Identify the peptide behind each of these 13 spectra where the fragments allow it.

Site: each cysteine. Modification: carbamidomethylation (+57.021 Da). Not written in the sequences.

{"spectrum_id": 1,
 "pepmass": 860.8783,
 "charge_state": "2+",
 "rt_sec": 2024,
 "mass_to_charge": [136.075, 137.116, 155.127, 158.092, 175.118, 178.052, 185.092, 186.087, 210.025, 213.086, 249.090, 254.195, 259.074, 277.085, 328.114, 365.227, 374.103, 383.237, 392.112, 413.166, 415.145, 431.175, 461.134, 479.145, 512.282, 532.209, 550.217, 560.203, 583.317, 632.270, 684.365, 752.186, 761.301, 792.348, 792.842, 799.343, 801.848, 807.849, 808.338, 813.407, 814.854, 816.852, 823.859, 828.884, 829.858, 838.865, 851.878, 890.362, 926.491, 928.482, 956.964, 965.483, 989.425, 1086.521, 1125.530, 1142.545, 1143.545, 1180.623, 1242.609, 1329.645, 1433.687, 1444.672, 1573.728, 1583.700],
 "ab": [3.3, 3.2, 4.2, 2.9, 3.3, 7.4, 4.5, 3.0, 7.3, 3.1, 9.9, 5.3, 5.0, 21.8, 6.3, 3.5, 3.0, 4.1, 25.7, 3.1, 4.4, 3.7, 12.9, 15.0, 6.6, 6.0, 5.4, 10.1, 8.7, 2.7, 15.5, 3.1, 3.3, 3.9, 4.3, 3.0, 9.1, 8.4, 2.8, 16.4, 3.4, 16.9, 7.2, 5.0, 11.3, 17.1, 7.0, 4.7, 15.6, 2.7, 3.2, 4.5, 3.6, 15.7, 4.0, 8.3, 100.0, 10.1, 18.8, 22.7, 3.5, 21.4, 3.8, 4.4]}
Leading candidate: M[+15.9949]EDSVGCLETAEEVK[+8.0142] (firm, 99%)
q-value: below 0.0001
Species: Homo sapiens
Measured neutral mass: 1719.742 Da
Order not fixed by the main ion series: M1-E2
Interpreted peaks:
- y1-H2O, 137.116
- y1, 155.127
- b2-CH4SO, 213.086
- a2, 249.090
- y2, 254.195
- b2-H2O, 259.074
- b2, 277.085
- b3-CH4SO, 328.114
- y3-H2O, 365.227
- b3-H2O, 374.103
- y3, 383.237
- b3, 392.112
- b4-CH4SO, 415.145
- internal EDSV, 431.175
- b4-H2O, 461.134
- b4, 479.145
- y4, 512.282
- b5-H2O, 560.203
- y5, 583.317
- y6, 684.365
- y7, 813.407
- precursor-CH4SO++, 828.884
- precursor-H2O++, 851.878
- y8, 926.491
- y9, 1086.521
- y10-H2O, 1125.530
- y10, 1143.545
- y11, 1242.609
- y12, 1329.645
- y13, 1444.672

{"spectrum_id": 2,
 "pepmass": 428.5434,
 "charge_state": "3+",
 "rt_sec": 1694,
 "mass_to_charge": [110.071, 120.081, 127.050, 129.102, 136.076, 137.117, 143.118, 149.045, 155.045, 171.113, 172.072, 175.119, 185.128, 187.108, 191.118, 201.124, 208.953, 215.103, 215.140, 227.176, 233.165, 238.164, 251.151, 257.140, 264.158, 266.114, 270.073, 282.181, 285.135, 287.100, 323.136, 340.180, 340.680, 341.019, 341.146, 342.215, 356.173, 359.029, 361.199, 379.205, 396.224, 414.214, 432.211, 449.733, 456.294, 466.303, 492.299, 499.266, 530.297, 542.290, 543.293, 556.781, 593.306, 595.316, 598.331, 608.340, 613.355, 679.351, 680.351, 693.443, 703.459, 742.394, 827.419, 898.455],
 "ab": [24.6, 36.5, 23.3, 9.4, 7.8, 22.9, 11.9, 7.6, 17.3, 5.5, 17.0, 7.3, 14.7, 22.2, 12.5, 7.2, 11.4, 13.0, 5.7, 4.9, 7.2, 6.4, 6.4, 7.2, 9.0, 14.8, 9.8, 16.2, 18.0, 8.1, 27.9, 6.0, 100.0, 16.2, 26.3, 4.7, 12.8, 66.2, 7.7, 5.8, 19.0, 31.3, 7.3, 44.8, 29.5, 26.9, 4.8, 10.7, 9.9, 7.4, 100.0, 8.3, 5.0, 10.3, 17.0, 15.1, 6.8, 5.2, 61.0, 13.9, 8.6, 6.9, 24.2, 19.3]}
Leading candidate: GNDVAFHFNPR[+10.0083] (firm, 99%)
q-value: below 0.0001
Species: Homo sapiens
Measured neutral mass: 1282.608 Da
Order not fixed by the main ion series: G1-N2
Interpreted peaks:
- imm. H, 110.071
- imm. F, 120.081
- internal VA-CO, 143.118
- b2-NH3, 155.045
- internal VA, 171.113
- b2, 172.072
- y1, 185.128
- internal DV-CO, 187.108
- internal DV, 215.103
- internal FH-CO, 257.140
- b3-NH3, 270.073
- y2, 282.181
- internal FH, 285.135
- b3, 287.100
- y5++, 340.680
- internal AFH, 356.173
- y3, 396.224
- y6++, 414.214
- y7++, 449.733
- y8++, 499.266
- y4, 543.293
- y9++, 556.781
- y5, 680.351
- y6, 827.419
- y7, 898.455

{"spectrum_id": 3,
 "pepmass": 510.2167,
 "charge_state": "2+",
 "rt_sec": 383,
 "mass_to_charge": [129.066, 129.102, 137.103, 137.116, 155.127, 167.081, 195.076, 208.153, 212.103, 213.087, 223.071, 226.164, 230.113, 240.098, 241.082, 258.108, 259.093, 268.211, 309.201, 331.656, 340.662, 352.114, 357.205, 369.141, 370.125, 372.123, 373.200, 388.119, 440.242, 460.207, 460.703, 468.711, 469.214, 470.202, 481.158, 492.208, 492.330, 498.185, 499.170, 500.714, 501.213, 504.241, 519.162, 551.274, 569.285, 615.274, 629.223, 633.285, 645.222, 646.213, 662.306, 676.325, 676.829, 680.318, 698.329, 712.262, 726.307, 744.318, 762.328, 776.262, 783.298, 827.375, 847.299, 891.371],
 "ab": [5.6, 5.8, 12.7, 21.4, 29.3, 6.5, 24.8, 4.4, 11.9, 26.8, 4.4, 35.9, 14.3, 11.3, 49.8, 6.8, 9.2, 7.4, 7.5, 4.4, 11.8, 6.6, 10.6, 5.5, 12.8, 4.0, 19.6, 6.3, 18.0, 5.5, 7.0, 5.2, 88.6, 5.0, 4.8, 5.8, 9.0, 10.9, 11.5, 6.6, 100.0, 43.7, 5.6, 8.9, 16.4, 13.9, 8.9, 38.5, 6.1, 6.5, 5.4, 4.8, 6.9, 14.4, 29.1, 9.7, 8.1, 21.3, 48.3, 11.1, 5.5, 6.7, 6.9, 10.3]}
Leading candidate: QEEEMM[+15.9949]AK[+8.0142] (fair, 75%) / QEEEM[+15.9949]MAK[+8.0142] (speculative, 25%)
Species: Homo sapiens
Measured neutral mass: 1018.419 Da
Interpreted peaks (top candidate):
- y1-H2O, 137.116
- y1, 155.127
- y2-H2O, 208.153
- y2, 226.164
- a2, 230.113
- b2-H2O, 240.098
- b2-NH3, 241.082
- b2, 258.108
- internal EE, 259.093
- y3-CH4SO, 309.201
- b3-H2O, 369.141
- b3-NH3, 370.125
- y3, 373.200
- y4-CH4SO, 440.242
- b4-H2O, 498.185
- b4-NH3, 499.170
- precursor-H2O++, 501.213
- y4, 504.241
- y5-CH4SO, 569.285
- y5-H2O, 615.274
- b5-H2O, 629.223
- y5, 633.285
- y6-CH4SO, 698.329
- y6-H2O, 744.318
- y6, 762.328
- b6-H2O, 776.262
- y7-CH4SO, 827.375
- b7-H2O, 847.299
- y7, 891.371

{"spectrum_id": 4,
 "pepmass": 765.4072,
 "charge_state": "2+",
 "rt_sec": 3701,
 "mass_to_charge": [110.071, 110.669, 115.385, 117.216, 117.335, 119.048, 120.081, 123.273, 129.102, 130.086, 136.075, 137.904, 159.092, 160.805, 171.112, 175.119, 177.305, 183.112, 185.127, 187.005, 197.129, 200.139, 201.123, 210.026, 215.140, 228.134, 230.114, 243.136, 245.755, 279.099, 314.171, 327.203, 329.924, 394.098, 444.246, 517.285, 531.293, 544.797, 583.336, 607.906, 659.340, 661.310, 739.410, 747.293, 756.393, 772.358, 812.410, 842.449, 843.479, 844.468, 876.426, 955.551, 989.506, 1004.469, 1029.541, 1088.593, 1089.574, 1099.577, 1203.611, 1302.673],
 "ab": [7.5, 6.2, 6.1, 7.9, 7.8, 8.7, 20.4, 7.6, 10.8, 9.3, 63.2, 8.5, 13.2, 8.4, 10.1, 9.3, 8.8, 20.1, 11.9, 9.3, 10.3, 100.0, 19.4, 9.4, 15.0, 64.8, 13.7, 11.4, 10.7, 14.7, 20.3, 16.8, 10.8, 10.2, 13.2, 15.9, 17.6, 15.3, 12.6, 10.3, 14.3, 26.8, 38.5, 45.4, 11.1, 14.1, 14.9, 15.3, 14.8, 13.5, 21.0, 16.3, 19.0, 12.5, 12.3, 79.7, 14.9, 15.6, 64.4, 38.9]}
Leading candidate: NLVDPFVEVSFAGK[+8.0142] (fair, 65%)
Measured neutral mass: 1528.800 Da
Interpreted peaks:
- imm. F, 120.081
- a2, 200.139
- b2, 228.134
- b3, 327.203
- y5, 517.285
- y10++, 544.797
- internal PFVEVS, 659.340
- precursor-H2O++, 756.393
- y8, 844.468
- y10, 1088.593
- y11, 1203.611
- y12, 1302.673

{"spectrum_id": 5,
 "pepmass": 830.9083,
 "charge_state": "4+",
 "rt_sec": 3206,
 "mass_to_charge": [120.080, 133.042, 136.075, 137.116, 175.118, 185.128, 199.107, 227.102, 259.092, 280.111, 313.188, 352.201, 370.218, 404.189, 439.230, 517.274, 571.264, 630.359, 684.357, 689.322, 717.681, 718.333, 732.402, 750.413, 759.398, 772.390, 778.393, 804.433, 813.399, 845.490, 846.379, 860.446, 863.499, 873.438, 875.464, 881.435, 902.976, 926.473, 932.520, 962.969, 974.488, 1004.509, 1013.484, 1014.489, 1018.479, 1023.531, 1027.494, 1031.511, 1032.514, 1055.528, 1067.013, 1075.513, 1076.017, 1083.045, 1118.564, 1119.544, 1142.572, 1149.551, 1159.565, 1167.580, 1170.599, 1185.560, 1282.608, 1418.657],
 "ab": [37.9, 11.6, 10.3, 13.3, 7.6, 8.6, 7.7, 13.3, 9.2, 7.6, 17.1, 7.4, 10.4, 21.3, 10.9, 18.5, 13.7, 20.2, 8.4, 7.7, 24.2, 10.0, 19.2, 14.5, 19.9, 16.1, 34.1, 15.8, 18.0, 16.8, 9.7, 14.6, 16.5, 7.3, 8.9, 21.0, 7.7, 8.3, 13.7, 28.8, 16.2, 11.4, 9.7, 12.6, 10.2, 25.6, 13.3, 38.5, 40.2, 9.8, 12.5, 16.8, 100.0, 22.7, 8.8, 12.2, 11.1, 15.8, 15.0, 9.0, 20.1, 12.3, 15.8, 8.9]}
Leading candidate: ITHSPLTICFPEYTGANK[+8.0142]YDEAASYIQSK[+8.0142] (firm, 99%)
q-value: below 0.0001
Species: Homo sapiens
Measured neutral mass: 3319.604 Da
Order not fixed by the main ion series: I1-H3, P5-T7, T14-K18, E21-A22, A23-I26, Q27-K29
Interpreted peaks:
- imm. F, 120.080
- imm. C(cam), 133.042
- imm. Y, 136.075
- y1-H2O, 137.116
- internal PE-CO, 199.107
- internal PE, 227.102
- b3, 352.201
- y3, 370.218
- b4, 439.230
- y19+++, 717.681
- b7-H2O, 732.402
- b7, 750.413
- y7, 804.433
- b8-H2O, 845.490
- b8, 863.499
- y16++, 881.435
- y17++, 962.969
- y9, 1004.509
- y18-H2O++, 1018.479
- b9, 1023.531
- y18++, 1027.494
- y19-H2O++, 1067.013
- y19++, 1076.017
- y10, 1119.544
- y20++, 1149.551
- b10, 1170.599
- y11, 1282.608

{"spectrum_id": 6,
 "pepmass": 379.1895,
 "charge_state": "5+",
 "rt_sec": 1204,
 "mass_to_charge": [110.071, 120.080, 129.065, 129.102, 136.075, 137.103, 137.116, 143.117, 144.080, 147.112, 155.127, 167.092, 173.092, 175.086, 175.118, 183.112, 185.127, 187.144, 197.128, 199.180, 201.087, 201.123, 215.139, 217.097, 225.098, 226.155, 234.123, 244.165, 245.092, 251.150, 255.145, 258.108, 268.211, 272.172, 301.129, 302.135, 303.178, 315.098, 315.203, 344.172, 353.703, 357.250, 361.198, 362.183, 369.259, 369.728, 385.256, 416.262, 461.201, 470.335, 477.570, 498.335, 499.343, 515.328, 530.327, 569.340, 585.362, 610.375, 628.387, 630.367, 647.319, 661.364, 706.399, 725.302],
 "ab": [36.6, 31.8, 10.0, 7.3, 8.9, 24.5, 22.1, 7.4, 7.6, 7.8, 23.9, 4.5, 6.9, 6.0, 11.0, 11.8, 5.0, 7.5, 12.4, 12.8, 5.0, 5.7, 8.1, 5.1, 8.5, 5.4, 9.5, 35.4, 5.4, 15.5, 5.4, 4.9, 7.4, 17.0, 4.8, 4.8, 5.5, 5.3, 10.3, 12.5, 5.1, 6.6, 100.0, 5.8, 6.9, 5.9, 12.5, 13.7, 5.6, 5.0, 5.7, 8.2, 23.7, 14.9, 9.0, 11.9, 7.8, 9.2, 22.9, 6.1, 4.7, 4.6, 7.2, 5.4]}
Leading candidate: LNFSHGTHEYHAETIK[+8.0142] (good, 85%)
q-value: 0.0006
Species: Homo sapiens
Measured neutral mass: 1890.911 Da
Order not fixed by the main ion series: L1-S4, G6-Y10, A12-E13
Interpreted peaks:
- imm. H, 110.071
- imm. F, 120.080
- imm. Y, 136.075
- y1-H2O, 137.116
- y1, 155.127
- y2, 268.211
- y6++, 353.703
- y3, 369.259
- y12+++, 477.570
- y5, 569.340
- y11++, 647.319
- y6, 706.399

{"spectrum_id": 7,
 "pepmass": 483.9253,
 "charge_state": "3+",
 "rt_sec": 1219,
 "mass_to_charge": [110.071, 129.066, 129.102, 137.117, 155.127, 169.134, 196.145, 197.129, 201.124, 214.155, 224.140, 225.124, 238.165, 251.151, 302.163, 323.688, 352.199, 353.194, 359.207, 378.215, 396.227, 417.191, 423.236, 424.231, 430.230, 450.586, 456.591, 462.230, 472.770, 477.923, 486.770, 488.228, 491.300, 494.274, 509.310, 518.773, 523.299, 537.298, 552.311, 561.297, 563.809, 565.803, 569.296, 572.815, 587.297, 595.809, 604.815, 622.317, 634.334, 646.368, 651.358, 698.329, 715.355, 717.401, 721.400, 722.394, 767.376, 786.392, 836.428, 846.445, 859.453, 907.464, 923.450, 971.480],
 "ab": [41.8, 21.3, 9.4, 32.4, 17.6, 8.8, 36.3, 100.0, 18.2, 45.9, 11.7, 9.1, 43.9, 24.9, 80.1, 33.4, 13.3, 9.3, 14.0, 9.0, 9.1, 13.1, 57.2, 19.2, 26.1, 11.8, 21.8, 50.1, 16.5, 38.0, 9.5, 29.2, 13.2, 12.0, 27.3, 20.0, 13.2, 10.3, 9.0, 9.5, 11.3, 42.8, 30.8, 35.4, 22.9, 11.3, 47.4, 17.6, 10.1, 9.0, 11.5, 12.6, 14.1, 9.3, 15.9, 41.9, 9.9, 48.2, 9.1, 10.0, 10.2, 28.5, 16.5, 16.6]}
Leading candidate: QIATLHAQVADM[+15.9949]K[+8.0142] (firm, 99%)
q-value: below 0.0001
Species: Homo sapiens
Measured neutral mass: 1448.754 Da
Order not fixed by the main ion series: Q1-I2
Interpreted peaks:
- imm. H, 110.071
- y1-H2O, 137.117
- y1, 155.127
- a2, 214.155
- b2-H2O, 224.140
- b2-NH3, 225.124
- y2-CH4SO, 238.165
- internal LH, 251.151
- y2, 302.163
- b6-H2O++, 323.688
- internal TLH, 352.199
- y3-CH4SO, 353.194
- b7-H2O++, 359.207
- b4-H2O, 396.227
- y3, 417.191
- b8-H2O++, 423.236
- y4-CH4SO, 424.231
- y8-CH4SO++, 430.230
- y8++, 462.230
- b9-H2O++, 472.770
- precursor-H2O+++, 477.923
- y9-CH4SO++, 486.770
- y4, 488.228
- b5-H2O, 509.310
- y9++, 518.773
- y5-CH4SO, 523.299
- y10-CH4SO++, 537.298
- b11-H2O++, 565.803
- y10++, 569.296
- y11-CH4SO++, 572.815
- y5, 587.297
- y11-H2O++, 595.809
- y11++, 604.815
- b6-H2O, 646.368
- y6-CH4SO, 651.358
- y6-NH3, 698.329
- y6, 715.355
- b7-H2O, 717.401
- y7-CH4SO, 722.394
- y7, 786.392
- b8-NH3, 846.445
- y8-CH4SO, 859.453
- y8, 923.450

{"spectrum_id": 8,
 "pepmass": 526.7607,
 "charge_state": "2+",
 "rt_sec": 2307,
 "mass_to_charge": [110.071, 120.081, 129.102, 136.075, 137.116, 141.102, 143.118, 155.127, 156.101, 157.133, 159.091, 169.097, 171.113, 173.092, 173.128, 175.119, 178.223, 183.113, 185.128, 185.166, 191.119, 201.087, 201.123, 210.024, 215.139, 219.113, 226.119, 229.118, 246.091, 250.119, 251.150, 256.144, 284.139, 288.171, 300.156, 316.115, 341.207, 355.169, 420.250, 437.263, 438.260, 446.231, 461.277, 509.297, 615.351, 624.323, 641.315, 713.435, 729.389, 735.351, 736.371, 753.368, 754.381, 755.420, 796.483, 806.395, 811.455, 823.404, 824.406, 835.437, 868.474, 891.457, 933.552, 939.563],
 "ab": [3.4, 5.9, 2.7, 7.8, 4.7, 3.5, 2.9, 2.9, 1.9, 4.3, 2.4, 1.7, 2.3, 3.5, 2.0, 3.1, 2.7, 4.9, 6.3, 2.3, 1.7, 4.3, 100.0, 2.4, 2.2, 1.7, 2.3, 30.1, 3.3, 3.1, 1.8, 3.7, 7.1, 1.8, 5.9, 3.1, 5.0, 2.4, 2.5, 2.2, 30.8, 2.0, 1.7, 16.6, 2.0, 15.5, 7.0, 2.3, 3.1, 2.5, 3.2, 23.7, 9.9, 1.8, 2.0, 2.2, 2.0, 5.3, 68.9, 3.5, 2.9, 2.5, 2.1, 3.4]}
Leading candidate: DLAEDAPWK[+8.0142] (firm, 99%)
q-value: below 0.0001
Measured neutral mass: 1051.507 Da
Order not fixed by the main ion series: D1-L2
Interpreted peaks:
- y1-H2O, 137.116
- internal AP-CO, 141.102
- y1, 155.127
- internal LA-CO, 157.133
- imm. W, 159.091
- internal AP, 169.097
- internal AE-CO, 173.092
- internal LA, 185.128
- internal AE, 201.087
- a2, 201.123
- b2, 229.118
- internal PW-CO, 256.144
- internal PW, 284.139
- b3, 300.156
- internal AED, 316.115
- y2, 341.207
- y3-H2O, 420.250
- y3, 438.260
- y4, 509.297
- y5, 624.323
- y6-H2O, 735.351
- y6, 753.368
- y7-H2O, 806.395
- y7, 824.406

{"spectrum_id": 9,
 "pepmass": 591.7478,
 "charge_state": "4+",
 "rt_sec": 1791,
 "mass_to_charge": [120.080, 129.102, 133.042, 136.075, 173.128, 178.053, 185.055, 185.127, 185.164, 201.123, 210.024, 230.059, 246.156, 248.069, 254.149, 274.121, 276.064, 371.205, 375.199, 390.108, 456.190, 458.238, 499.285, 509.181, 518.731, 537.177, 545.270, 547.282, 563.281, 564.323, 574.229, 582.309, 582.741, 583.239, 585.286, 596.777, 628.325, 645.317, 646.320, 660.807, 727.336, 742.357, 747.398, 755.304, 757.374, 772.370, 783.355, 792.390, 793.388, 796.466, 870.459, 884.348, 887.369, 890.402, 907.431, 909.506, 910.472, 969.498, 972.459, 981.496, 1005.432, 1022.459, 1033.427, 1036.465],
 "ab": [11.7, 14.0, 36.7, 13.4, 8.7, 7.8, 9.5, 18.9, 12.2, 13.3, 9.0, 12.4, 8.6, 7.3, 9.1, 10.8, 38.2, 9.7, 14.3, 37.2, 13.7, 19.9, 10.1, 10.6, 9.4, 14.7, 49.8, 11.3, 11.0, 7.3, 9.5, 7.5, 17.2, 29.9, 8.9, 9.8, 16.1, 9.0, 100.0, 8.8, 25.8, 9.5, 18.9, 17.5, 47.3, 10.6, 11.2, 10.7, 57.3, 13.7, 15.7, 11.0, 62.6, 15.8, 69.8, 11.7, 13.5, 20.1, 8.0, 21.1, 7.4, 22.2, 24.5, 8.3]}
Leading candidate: R[+10.0083]ECPSDECGAGVFM[+15.9949]ASHFDR[+10.0083] (fair, 80%)
Measured neutral mass: 2362.962 Da
Interpreted peaks:
- imm. F, 120.080
- imm. C(cam), 133.042
- y1, 185.127
- b3, 456.190
- y8++, 518.731
- y10++, 596.777
- y12++, 660.807
- y6, 742.357
- b6, 755.304
- b7, 884.348
- y8-CH4SO, 972.459
- y8, 1036.465

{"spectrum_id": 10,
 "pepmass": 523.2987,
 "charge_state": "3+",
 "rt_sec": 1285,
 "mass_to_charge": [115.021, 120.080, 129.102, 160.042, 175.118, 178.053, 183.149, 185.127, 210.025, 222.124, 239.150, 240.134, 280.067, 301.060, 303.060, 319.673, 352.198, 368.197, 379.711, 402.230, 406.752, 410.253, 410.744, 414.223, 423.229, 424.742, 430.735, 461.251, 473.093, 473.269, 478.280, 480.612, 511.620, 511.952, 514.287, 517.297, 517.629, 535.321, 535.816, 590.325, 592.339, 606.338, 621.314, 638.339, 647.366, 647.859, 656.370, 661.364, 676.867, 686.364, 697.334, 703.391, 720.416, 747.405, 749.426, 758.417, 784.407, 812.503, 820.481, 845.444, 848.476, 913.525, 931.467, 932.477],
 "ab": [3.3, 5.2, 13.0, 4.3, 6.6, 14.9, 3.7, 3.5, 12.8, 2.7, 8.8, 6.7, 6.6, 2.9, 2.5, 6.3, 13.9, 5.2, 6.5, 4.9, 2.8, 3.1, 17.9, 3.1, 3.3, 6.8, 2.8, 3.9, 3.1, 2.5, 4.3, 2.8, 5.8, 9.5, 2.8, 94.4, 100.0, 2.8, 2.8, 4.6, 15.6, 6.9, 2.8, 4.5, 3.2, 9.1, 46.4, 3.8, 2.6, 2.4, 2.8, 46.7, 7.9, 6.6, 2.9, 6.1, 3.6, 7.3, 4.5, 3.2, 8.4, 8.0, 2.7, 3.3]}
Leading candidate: QKQNRPIPQW[+3.9949]IR (good, 90%)
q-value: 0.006
Measured neutral mass: 1566.874 Da
Order not fixed by the main ion series: P6-I7, W10-I11
Interpreted peaks:
- b2-H2O++, 120.080
- y1, 175.118
- b2-H2O, 239.150
- b2-NH3, 240.134
- b5-NH3++, 319.673
- y5++, 352.198
- b3-NH3, 368.197
- b7-NH3++, 424.742
- y3-NH3, 461.251
- b8-NH3++, 473.269
- y3, 478.280
- y11+++, 480.612
- precursor-H2O+++, 517.297
- precursor-NH3+++, 517.629
- y8++, 535.321
- y9++, 592.339
- y4, 606.338
- b5-NH3, 638.339
- y10-NH3++, 647.859
- y10++, 656.370
- y5-NH3, 686.364
- y5, 703.391
- y11++, 720.416
- b7-NH3, 848.476
- y7, 913.525

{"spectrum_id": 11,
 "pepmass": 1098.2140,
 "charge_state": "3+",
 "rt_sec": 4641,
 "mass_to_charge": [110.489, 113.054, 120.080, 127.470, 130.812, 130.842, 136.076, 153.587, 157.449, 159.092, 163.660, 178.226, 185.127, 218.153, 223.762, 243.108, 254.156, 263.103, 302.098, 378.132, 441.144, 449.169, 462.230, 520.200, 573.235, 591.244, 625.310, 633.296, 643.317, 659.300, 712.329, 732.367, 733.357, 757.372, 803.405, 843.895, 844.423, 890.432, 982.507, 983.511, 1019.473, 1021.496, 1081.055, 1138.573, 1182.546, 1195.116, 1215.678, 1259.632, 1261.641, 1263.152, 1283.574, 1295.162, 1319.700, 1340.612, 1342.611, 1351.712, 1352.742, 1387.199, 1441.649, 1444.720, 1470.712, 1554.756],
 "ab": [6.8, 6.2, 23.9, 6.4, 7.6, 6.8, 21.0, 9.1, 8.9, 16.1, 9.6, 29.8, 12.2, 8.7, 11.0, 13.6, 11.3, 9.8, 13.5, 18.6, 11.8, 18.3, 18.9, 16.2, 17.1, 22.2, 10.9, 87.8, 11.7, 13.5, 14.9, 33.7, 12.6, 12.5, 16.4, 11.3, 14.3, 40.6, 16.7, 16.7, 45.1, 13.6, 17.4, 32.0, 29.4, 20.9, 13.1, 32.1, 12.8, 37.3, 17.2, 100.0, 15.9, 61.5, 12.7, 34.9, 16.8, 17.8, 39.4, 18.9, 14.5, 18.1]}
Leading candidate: AAFDDAIAELDTLSEESYK[+8.0142]DSTLIM[+15.9949]QLLR[+10.0083] (good, 90%)
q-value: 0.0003
Species: Homo sapiens
Measured neutral mass: 3291.620 Da
Order not fixed by the main ion series: A1-D4, T12-K19, D20-Q26
Interpreted peaks:
- imm. F, 120.080
- imm. Y, 136.076
- y1, 185.127
- internal DDA, 302.098
- internal FDD, 378.132
- internal AFDD, 449.169
- b5, 520.200
- b6-H2O, 573.235
- b6, 591.244
- y18++, 1081.055
- y19++, 1138.573
- b22-NH3++, 1182.546
- y20++, 1195.116
- y10, 1215.678
- y21++, 1259.632
- y22-CH4SO++, 1263.152
- y22++, 1295.162
- y23-CH4SO++, 1319.700
- y23++, 1351.712
- y24++, 1387.199
- b26++, 1441.649
- y25++, 1444.720
- b28++, 1554.756

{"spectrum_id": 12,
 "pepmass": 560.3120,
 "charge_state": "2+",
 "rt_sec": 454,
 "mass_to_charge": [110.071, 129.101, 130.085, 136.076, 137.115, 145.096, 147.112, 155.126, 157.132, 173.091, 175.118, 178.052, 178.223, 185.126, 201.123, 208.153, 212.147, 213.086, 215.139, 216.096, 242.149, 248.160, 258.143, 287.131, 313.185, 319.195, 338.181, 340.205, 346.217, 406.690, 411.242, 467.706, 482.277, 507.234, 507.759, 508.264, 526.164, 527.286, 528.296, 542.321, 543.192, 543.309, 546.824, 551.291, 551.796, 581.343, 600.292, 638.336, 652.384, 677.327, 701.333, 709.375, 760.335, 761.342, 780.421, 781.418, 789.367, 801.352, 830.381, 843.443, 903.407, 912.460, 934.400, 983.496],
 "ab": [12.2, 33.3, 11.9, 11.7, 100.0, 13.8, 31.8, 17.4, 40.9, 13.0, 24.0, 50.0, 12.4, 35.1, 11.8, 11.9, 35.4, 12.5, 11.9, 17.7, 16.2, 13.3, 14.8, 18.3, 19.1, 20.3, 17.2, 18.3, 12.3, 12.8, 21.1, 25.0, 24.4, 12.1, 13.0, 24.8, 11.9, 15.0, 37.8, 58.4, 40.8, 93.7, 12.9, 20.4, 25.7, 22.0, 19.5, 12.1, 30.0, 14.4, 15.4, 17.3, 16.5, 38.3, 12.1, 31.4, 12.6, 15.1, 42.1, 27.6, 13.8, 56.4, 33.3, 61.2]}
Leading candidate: K[+8.0142]AMEAVAAQGK[+8.0142] (firm, 99%)
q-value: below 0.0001
Measured neutral mass: 1118.609 Da
Order not fixed by the main ion series: none
Interpreted peaks:
- y1-H2O, 137.115
- y1, 155.126
- b2, 208.153
- y2, 212.147
- internal AVA, 242.149
- internal AVAA, 313.185
- y3, 340.205
- y4, 411.242
- y5, 482.277
- precursor-NH3++, 551.796
- y6, 581.343
- b6, 638.336
- y7, 652.384
- b7, 709.375
- b8, 780.421
- y8, 781.418
- y9, 912.460
- y10, 983.496

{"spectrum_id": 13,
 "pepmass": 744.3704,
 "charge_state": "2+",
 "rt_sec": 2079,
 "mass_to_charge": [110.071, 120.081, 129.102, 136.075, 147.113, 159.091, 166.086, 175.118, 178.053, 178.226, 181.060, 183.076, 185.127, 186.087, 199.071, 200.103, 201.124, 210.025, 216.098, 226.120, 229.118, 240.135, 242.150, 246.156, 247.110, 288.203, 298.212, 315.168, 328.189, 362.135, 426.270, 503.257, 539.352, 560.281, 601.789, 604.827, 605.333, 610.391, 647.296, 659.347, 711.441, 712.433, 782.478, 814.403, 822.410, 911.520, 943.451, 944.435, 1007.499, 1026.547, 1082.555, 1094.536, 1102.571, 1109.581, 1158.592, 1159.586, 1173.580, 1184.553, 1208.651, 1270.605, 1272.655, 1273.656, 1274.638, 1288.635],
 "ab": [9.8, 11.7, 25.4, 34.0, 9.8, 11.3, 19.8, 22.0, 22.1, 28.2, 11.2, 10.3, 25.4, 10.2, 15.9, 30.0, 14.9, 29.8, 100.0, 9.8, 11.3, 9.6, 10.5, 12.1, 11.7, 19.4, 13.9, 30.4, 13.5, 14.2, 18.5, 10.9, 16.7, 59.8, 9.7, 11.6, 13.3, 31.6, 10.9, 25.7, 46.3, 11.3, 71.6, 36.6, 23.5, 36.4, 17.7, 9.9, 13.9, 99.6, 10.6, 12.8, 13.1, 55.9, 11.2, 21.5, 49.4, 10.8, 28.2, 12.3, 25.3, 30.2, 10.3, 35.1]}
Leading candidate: SQVM[+15.9949]DEATALQLR[+10.0083] (firm, 99%)
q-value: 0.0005
Species: Homo sapiens
Measured neutral mass: 1486.726 Da
Order not fixed by the main ion series: S1-Q2
Interpreted peaks:
- y1, 185.127
- b2-NH3, 199.071
- b2, 216.098
- y2, 298.212
- b3, 315.168
- y3, 426.270
- y4, 539.352
- y5, 610.391
- y6, 711.441
- y7, 782.478
- y8, 911.520
- y9, 1026.547
- y10-CH4SO, 1109.581
- y10, 1173.580
- y11-CH4SO, 1208.651
- y11, 1272.655
- y11 M+1, 1273.656

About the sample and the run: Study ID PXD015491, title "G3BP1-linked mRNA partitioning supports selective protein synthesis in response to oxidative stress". The biological source of the sample is Homo sapiens. The study asks how the stress granule nucleator G3BP1 partitions mRNAs and proteins under arsenite-induced oxidative stress in prostate cancer PC-3 cells. For proteomics, APEX proximity labelling compared heavy SILAC cells expressing APEX-G3BP1 with light SILAC cells expressing empty APEX vector, with or without arsenite. Biotinylated proteins were pulled down with streptavidin and the light and heavy samples were mixed per run. Sample details: strain: PC-3; material: cells; extract: streptavidin pull-down of APEX-biotinylated proteins; silac mix: light empty-vector APEX control and heavy APEX-G3BP1. Proteins were cut into peptides with trypsin. The instrument in this experiment was Orbitrap Fusion Lumos; ions were fragmented by HCD.